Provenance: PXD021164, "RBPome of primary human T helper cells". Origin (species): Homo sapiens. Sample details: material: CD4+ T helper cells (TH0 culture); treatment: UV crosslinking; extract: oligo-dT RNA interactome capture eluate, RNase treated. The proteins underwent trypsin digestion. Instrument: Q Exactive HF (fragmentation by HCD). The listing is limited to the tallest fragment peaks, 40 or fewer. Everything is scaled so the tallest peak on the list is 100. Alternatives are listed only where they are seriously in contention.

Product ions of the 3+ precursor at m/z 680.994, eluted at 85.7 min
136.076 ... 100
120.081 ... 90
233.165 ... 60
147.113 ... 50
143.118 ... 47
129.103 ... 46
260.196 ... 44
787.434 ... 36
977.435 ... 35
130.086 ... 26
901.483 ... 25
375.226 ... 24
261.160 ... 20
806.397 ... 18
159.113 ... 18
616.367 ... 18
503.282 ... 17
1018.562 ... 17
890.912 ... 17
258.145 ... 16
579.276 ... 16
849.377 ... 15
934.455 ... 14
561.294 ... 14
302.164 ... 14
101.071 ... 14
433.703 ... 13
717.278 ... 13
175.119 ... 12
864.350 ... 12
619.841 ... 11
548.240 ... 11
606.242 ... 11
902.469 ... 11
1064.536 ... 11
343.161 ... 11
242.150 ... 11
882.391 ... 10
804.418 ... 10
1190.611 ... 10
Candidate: LFFH(cam)C(cam)SQYNGNLQDLK 70%
Measured neutral mass: 2039.960 Da
Peak annotations:
101.071,imm(Q)
120.081,imm(F)
129.103,y1-H2O
130.086,y1-NH3
136.076,imm(Y)
147.113,y1
233.165,a2
242.150,internal LQ
260.196,y2
261.160,b2
375.226,y3
503.282,y4
616.367,y5
787.434,y7
849.377,b6
882.391,b14-H2O(2+)
890.912,y14(2+)
901.483,y8
977.435,b7
1064.536,y9